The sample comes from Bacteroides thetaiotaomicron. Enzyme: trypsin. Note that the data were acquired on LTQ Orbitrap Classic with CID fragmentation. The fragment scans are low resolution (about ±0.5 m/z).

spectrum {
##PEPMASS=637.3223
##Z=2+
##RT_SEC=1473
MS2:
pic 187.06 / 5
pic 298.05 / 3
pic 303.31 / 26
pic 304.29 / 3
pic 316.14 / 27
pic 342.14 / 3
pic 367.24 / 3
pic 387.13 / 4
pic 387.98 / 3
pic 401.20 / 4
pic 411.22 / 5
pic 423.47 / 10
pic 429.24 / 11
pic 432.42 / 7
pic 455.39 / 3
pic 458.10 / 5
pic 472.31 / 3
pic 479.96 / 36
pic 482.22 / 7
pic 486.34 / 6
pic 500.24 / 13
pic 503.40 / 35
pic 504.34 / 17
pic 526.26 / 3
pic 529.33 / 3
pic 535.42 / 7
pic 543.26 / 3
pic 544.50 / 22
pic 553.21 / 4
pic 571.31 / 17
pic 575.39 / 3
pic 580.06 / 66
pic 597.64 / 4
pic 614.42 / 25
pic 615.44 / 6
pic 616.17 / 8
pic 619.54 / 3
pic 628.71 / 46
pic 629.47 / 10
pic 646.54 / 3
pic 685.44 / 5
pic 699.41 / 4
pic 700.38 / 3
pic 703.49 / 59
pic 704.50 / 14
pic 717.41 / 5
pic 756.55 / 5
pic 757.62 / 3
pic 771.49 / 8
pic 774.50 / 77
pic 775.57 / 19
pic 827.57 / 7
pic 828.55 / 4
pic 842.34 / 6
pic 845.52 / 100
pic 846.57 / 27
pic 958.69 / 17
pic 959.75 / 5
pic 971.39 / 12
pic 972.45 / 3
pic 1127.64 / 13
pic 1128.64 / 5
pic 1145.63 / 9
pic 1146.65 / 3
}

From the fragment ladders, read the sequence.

The precursor m/z of 637.3223 at charge 2+ translates to a neutral mass of 1272.630 Da.

Take water plus a proton (19.018) as the start and read the y series from the C-terminus:
y2 303.31: +284.29 = possibly F + H, or H + M(+15.99), or K/Q + R (order not shown)
y3 432.42: +129.11 = E
y4 503.40: +70.98 = A
y6 703.49: +200.09 = possibly A + E, or C + P, or L/I + S, or T + V (order not shown)
y7 774.50: +71.01 = A
y8 845.52: +71.02 = A
y9 958.69: +113.17 = L/I
From the last y ion to the intact peptide (MH+): 314.95 = possibly E + W (order not shown)

The b ions, taken from the N-terminus, build up from a proton (1.007):
b ion 187.06: +186.05 = possibly W, or A + D, or E + G, or S + V (order not shown)
b ion 316.14: +129.08 = E
b ion 429.24: +113.10 = L/I
b ion 500.24: +71.00 = A
b ion 571.31: +71.07 = A
b ion 771.49: +200.18 = possibly A + E, or C + P, or L/I + S, or T + V (order not shown)
b ion 842.34: +70.85 = A
b ion 971.39: +129.05 = E
b ion 1127.64: +156.25 = R
The last b ion falls 127.99 short of MH+ minus water, which corresponds to K/Q

Result: [gap 186.05]ELAA[gap 200.18]AER(K/Q), incomplete where a mass is shown. L stands for leucine or isoleucine, which have the same mass.

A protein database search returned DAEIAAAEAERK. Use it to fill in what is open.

- DA: calculated 186.064, observed 186.05
- AE: calculated 200.080, observed 200.18
Total: 1272.631 Da calculated, 1272.630 Da from the precursor.

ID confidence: very strong, 99%
Ion assignments:
187.06 → b2+
303.31 → y2+
316.14 → b3+
401.20 → a4+
411.22 → b4-H2O+
423.47 → y8++
429.24 → b4+
432.42 → y3+
472.31 → a5+
479.96 → y9++
482.22 → b5-H2O+
486.34 → y4-NH3+
500.24 → b5+
503.40 → y4+
544.50 → y10++
571.31 → b6+
580.06 → y11++
614.42 → y5-H2O+ or a7+
628.71 → precursor-H2O++
685.44 → y6-H2O+
703.49 → y6+
704.50 → y6+ iso1
756.55 → y7-H2O+
771.49 → b8+
774.50 → y7+
775.57 → y7+ iso1
827.57 → y8-H2O+
842.34 → b9+
845.52 → y8+
846.57 → y8+ iso1
958.69 → y9+
959.75 → y9+ iso1
971.39 → b10+
972.45 → b10+ iso1
1127.64 → b11+
1128.64 → b11+ iso1